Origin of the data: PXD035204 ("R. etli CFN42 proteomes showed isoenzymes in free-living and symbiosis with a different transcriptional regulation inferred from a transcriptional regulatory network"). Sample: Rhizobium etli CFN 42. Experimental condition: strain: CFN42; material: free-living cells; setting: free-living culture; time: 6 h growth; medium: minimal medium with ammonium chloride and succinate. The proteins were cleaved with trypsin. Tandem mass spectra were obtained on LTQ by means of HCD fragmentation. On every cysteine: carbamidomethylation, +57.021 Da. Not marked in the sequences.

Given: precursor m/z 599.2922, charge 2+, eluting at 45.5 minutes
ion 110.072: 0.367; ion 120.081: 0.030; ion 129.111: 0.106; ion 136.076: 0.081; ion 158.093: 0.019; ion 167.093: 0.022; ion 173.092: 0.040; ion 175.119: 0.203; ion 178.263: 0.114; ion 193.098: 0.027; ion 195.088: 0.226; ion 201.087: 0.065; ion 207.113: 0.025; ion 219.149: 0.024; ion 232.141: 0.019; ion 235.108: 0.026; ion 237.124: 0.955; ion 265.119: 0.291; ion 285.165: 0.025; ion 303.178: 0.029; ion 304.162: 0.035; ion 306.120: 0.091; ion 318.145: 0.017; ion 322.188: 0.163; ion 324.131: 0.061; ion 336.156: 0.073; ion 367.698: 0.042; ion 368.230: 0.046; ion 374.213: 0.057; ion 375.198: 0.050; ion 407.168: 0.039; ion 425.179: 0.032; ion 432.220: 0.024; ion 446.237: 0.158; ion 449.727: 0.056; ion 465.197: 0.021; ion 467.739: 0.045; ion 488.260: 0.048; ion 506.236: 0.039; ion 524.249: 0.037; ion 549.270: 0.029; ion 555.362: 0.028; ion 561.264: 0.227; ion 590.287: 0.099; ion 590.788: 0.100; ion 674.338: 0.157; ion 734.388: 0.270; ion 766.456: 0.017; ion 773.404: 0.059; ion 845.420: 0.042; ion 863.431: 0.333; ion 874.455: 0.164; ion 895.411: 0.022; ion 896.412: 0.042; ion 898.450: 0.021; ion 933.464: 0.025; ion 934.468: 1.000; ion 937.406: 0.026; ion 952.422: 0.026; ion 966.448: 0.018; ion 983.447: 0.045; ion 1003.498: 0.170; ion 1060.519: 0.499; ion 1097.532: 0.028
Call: HGETVWNAAGR - 0.99
Elemental formula: C51H76N18O16; Matched intensity: 35%; Bonds covered: 10 of 10; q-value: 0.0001
Identified fragments: 110.072 = imm(H) | 158.093 = y1-NH3+ | 167.093 = a2+ | 175.119 = y1+ | 195.088 = b2+ | 232.141 = y2+ | 303.178 = y3+ | 306.120 = b3-H2O+ | 324.131 = b3+ | 374.213 = y4+ | 407.168 = b4-H2O+ | 425.179 = b4+ | 488.260 = y5+ | 506.236 = b5-H2O+ | 524.249 = b5+ | 590.287 = parent-H2O++ | 590.788 = parent-H2O++ isotope | 674.338 = y6+ | 773.404 = y7+ | 874.455 = y8+ | 895.411 = b8+ | 966.448 = b9+ | 1003.498 = y9+ | 1060.519 = y10+